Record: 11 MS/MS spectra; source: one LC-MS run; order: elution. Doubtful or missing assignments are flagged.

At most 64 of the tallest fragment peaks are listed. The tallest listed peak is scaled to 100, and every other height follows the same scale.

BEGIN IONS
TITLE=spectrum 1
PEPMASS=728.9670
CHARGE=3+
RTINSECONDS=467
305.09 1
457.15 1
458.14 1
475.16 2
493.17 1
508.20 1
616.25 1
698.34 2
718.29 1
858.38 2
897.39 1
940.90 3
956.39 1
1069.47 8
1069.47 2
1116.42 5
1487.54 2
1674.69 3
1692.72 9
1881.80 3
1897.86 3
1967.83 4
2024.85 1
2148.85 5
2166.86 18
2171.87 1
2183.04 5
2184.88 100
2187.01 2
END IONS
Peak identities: 698.34 [y6] | 858.38 [y7 +C[Carbamidomethyl]] | 1069.47 [y9 +PN] | 1692.72 [y15] | 897.39 [y16²⁺ +T] | 940.90 [y17²⁺ +S] | 1967.83 [y18 +S] | 2024.85 [y19 +G] | 305.09 [b3 +C[Carbamidomethyl]GS] | 493.17 [b5 +ST] | 956.39 [b10] | 1116.42 [b11 +C[Carbamidomethyl]] | 1487.54 [b14 +PNC[Carbamidomethyl]] | 475.16 [b5-H2O] | 2184.88 [parent]
Suggested sequence: C[Carbamidomethyl]GSSTPGHTAC[Carbamidomethyl]PNC[Carbamidomethyl]GTYTTR (prob. 0.90)
Chemical formula: C85H133N29O33S3 | Monoisotopic mass: 2183.8783 Da | Cleavages seen: 9 of 19 | From protein: Large ribosomal subunit protein bL32 (rpmF, B2UMG0) | Specificity: one end was not made by the enzyme

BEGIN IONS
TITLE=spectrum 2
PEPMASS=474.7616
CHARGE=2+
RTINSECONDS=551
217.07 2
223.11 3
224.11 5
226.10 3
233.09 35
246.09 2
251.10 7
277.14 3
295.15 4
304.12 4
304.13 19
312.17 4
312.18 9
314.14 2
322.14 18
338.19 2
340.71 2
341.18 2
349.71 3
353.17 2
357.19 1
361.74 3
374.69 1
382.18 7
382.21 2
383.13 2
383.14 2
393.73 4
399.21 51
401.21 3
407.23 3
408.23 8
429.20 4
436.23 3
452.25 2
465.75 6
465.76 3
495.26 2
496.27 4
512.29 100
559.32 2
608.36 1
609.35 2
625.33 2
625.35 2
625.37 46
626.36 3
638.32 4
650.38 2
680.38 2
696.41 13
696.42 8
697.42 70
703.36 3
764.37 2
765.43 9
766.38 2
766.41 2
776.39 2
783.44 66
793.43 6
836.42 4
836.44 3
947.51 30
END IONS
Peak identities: 312.18 [y2 +HR] | 399.21 [y3 +S] | 512.29 [y4 +I] | 625.37 [y5 +I] | 696.42 [y6 +A] | 783.44 [y7 +S] | 251.10 [b2 +YS] | 322.14 [b3 +A] | 295.15 [y2-NH3] | 382.18 [y3-NH3] | 495.26 [y4-NH3] | 765.43 [y7-H2O] | 766.41 [y7-NH3] | 233.09 [b2-H2O] | 304.13 [b3-H2O] | 223.11 [a2] | 697.42 [y6 isotope]
Suggested sequence: YSAIISHR with an M+2 precursor (prob. 0.99)
Chemical formula: C42H67N13O12 | Monoisotopic mass: 945.5032 Da | Cleavages seen: 6 of 7

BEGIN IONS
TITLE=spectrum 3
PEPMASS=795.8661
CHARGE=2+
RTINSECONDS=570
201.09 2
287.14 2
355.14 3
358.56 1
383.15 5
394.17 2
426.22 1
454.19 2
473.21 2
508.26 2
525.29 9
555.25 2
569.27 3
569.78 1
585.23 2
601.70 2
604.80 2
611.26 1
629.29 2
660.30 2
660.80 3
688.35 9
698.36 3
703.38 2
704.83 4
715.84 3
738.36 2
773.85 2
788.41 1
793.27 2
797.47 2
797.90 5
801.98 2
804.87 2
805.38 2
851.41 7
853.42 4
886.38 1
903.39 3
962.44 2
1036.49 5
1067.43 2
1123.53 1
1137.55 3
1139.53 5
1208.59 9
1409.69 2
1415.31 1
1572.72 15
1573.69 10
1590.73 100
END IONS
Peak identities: 426.22 [y3 +NHR] | 525.29 [y4 +V] | 688.35 [y5 +Y] | 851.41 [y6 +Y] | 1036.49 [y8 +GQ] | 1137.55 [y9 +T] | 569.27 [y9²⁺] | 1208.59 [y10 +A] | 604.80 [y10²⁺] | 660.30 [y11²⁺ +E[Dehydrated]] | 201.09 [b2 +EA] | 383.15 [b4 +AE[Dehydrated]] | 454.19 [b5 +A] | 555.25 [b6 +T] | 903.39 [b9 +GQY] | 508.26 [y4-NH3] | 962.44 [y7-NH3] | 1590.73 [parent] | 660.80 [y11²⁺ isotope]
Suggested sequence: EAAE[Dehydrated]ATGQYYVNHR (prob. 0.60) or E[Dehydrated]AAEATGQYYVNHR (prob. 0.25)
The site of the modification is ambiguous.
From protein: Small ribosomal subunit protein uS2 (rpsB, B2UPX6)

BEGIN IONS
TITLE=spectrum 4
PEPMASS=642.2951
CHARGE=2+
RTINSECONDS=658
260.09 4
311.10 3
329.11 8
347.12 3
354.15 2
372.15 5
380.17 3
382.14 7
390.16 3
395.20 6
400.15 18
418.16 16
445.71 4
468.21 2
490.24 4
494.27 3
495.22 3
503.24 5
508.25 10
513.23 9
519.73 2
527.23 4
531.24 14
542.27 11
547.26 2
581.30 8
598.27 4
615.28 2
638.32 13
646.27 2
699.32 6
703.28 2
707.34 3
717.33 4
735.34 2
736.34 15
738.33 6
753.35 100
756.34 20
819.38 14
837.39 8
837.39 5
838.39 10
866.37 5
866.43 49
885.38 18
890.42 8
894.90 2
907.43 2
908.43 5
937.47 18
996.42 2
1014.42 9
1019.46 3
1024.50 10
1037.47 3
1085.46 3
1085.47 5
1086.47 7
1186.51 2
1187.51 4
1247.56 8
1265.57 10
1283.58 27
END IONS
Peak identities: 395.20 [y3 +GYR] | 494.27 [y4 +V] | 581.30 [y5 +S] | 638.32 [y6 +G] | 753.35 [y7 +N[Deamidated]] | 866.43 [y8 +L] | 937.47 [y9 +A] | 1024.50 [y10 +S] | 260.09 [b3 +DGS] | 347.12 [b4 +S] | 418.16 [b5 +A] | 531.24 [b6 +L] | 646.27 [b7 +N[Deamidated]] | 703.28 [b8 +G] | 735.34 [y7-H2O] | 547.26 [y11-H2O²⁺] | 329.11 [b4-H2O] | 400.15 [b5-H2O] | 513.23 [b6-H2O] | 390.16 [a5] | 503.24 [a6] | 1283.58 [parent]
Suggested sequence: DGSSALN[Deamidated]GSVGYR (prob. 0.99)
Chemical formula: C52H82N16O22 | Monoisotopic mass: 1282.5790 Da | Cleavages seen: 8 of 12

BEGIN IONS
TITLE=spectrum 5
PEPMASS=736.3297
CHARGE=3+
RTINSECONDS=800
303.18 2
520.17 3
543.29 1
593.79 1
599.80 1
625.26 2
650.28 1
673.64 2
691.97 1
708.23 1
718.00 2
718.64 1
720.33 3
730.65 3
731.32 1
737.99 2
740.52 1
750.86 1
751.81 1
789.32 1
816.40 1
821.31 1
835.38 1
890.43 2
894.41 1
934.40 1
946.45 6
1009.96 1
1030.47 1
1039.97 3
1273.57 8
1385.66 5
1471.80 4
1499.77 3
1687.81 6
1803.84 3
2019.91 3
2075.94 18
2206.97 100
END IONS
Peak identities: 303.18 [y3 +GAR] | 1273.57 [y12] | 1687.81 [y16] | 1009.96 [y19²⁺ +ESD] | 2075.94 [y20 +G] | 520.17 [b5] | 708.23 [b7 +GM] | 821.31 [b8 +L] | 934.40 [b9 +I] | 730.65 [parent-NH3³⁺] | 2206.97 [parent]
Suggested sequence: MGESDGMLISADRNPNTN[Deamidated]GAR (prob. 0.70) or MGESDGMLISADRNPN[Deamidated]TNGAR (prob. 0.10) or MGESDGMLISADRN[Deamidated]PNTNGAR (prob. 0.10)
The site of the modification is ambiguous.
From protein: Ferredoxin (Amuc_1611, B2ULY7)

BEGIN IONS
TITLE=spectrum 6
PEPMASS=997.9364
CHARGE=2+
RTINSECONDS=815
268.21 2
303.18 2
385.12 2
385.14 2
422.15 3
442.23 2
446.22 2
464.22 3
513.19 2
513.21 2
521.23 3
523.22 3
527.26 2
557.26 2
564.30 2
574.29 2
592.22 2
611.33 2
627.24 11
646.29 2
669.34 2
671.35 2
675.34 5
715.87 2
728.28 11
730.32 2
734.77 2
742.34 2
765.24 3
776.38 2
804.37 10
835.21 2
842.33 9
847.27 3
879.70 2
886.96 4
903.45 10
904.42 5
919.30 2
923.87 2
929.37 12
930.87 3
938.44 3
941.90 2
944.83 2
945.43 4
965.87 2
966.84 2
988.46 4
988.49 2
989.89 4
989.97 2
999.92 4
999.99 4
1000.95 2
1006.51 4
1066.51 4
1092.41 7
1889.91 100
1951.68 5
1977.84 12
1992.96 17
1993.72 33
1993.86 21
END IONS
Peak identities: 385.14 [y3 +C[Trioxidation]SK] | 513.19 [y4 +Q] | 627.24 [y6 +GG] | 728.28 [y7 +T] | 842.33 [y8 +N] | 929.37 [y9 +S] | 1092.41 [y10 +Y] | 574.29 [b5] | 675.34 [b6 +T] | 804.37 [b7 +E] | 903.45 [b8 +V] | 1066.51 [b9 +Y] | 611.33 [b6-CH4SO] | 776.38 [a7]
Suggested sequence: VLVM[Oxidation]DTEVYSNTGGQC[Trioxidation]SK (prob. 0.75)

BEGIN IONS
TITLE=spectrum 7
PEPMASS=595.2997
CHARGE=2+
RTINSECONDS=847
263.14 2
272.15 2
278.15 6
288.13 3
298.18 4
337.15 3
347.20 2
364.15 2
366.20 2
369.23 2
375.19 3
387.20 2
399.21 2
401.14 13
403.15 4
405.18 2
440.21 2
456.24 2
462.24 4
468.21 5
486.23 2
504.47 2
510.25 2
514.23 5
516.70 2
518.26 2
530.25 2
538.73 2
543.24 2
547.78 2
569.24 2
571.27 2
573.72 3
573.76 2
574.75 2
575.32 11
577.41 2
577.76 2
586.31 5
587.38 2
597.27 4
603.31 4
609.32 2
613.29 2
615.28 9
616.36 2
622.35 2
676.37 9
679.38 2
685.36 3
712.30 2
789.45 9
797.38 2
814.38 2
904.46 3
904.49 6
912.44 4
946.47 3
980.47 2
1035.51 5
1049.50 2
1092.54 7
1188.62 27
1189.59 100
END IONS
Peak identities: 278.15 [y2 +MK] | 575.32 [y5 +PTV] | 676.37 [y6 +T] | 789.45 [y7 +I] | 904.49 [y8 +D] | 1035.51 [y9 +M] | 518.26 [y9²⁺] | 1092.54 [y10 +G] | 401.14 [b4] | 514.23 [b5 +I] | 615.28 [b6 +T] | 912.44 [b9 +PTV] | 597.27 [b6-H2O] | 486.23 [a5] | 1189.59 [parent]
Suggested sequence: PGMDITPTVMK (prob. 0.99)
Chemical formula: C51H88N12O16S2 | Monoisotopic mass: 1188.5883 Da | Cleavages seen: 7 of 10 | From protein: Outer membrane chaperone Skp (OmpH) (Amuc_0405, B2UND1)

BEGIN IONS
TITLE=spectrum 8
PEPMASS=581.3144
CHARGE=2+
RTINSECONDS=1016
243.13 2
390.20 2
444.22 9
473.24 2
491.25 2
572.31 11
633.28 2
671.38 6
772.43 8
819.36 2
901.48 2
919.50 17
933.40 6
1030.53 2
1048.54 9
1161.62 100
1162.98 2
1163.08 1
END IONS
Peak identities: 444.22 [y4] | 572.31 [y5 +K] | 671.38 [y6 +V] | 772.43 [y7 +T] | 919.50 [y8 +F] | 1048.54 [y9 +E] | 243.13 [b2 +IE] | 390.20 [b3 +F] | 491.25 [b4 +T] | 901.48 [y8-H2O] | 1030.53 [y9-H2O] | 473.24 [b4-H2O] | 1161.62 [parent]
Suggested sequence: IEFTVKPGDR (prob. 0.99)
Chemical formula: C52H84N14O16 | Monoisotopic mass: 1160.6190 Da | Cleavages seen: 6 of 9 | From protein: Co-chaperonin GroES (groES, B2UKV7) | Specificity: one end was not made by the enzyme

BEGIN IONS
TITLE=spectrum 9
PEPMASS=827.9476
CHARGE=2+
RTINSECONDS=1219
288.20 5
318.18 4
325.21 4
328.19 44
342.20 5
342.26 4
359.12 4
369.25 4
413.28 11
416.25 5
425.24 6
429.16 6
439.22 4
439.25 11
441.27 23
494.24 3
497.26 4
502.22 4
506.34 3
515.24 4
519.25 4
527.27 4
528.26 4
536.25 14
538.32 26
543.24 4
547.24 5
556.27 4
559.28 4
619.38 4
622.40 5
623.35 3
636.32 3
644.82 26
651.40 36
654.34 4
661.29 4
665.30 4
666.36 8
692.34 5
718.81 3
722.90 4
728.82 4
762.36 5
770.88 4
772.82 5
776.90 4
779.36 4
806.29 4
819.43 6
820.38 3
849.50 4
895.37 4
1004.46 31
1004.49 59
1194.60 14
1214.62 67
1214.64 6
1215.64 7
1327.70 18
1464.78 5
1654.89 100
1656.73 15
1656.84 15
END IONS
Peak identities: 536.25 [y4] | 692.34 [y5 +R] | 1004.49 [y8 +PTN] | 559.28 [y9²⁺ +I] | 1214.64 [y10 +P] | 1327.70 [y11 +L] | 328.19 [b3 +LDV] | 441.27 [b4 +L] | 538.32 [b5 +P] | 651.40 [b6 +I] | 849.50 [b8 +PT] | 413.28 [a4] | 819.43 [parent-NH3²⁺] | 1654.89 [parent] | 1215.64 [y10 isotope]
Suggested sequence: LDVLPIPTNRPC[Trioxidation]IR (prob. 0.85)
Chemical formula: C71H123N21O22S | Monoisotopic mass: 1653.8872 Da | Cleavages seen: 7 of 13 | From protein: Protein translocase subunit SecA (secA, B2UPV6)

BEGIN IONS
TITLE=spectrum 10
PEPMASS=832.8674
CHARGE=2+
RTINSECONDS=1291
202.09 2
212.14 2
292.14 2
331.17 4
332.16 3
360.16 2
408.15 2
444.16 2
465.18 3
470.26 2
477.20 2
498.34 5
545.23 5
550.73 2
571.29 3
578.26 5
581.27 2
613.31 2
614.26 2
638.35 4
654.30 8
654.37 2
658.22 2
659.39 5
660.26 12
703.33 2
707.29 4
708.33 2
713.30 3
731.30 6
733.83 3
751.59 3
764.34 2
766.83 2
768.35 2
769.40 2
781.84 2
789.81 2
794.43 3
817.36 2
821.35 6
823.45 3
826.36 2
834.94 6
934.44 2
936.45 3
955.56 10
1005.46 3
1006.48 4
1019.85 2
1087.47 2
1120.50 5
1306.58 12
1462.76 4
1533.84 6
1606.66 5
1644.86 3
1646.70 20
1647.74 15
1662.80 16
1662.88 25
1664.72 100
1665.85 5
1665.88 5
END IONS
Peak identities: 465.18 [y4] | 578.26 [y5 +L] | 821.35 [y7 +NE] | 934.44 [y8 +L] | 1005.46 [y9 +A] | 1120.50 [y10 +D] | 1306.58 [y11 +W] | 703.33 [y12²⁺ +V] | 545.23 [b5] | 660.26 [b6 +D] | 731.30 [b7 +A] | 1087.47 [b10 +LNE] | 766.83 [y14-NH3²⁺] | 713.30 [b7-H2O] | 826.36 [b8-H2O] | 1664.72 [parent]
Suggested sequence: N[Deamidated]SGVWDALNELGDHH (prob. 0.95)
Chemical formula: C71H101N21O26 | Monoisotopic mass: 1663.7227 Da | Cleavages seen: 8 of 14 | From protein: DUF177 domain-containing protein (Amuc_0267, B2UMG1)

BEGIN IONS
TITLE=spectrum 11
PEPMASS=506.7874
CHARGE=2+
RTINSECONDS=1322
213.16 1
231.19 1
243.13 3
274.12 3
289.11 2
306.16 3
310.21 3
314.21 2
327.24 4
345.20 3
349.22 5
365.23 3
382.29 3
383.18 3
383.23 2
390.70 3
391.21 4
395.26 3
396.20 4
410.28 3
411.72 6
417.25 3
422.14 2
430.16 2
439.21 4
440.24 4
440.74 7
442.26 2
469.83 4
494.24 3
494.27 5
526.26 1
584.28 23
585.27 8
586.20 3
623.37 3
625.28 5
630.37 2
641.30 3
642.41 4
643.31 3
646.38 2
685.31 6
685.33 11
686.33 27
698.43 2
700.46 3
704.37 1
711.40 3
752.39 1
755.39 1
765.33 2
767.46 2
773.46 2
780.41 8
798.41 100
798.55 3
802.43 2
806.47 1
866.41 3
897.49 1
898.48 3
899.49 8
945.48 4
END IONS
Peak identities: 584.28 [y4] | 685.33 [y5 +T] | 798.41 [y6 +L] | 897.49 [y7 +V] | 213.16 [b2 +IV] | 780.41 [y6-H2O] | 390.70 [y6-H2O²⁺] | 440.24 [y7-H2O²⁺] | 440.74 [y7-NH3²⁺] | 314.21 [internal-VLT] | 391.21 [y6-H2O²⁺ isotope] | 686.33 [y5 isotope] | 898.48 [y7 isotope] | 899.49 [y7 2nd isotope]
Suggested sequence: IVLTFFDR with an M+2 precursor (prob. 0.95)
Chemical formula: C49H75N11O12 | Monoisotopic mass: 1009.5597 Da | Cleavages seen: 4 of 7 | From protein: Uncharacterized protein (Amuc_2153, B2UPT3)

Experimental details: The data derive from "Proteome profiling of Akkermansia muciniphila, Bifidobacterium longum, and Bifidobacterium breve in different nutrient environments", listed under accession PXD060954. The sample material stems from Akkermansia muciniphila ATCC BAA-835. Sample details: strain: ATCC BAA-835; treatment: monoculture; medium: BHI base medium; material: cell pellet; time: 24 h. Protein digestion was performed with trypsin. Measurements were performed with timsTOF Pro as the instrument.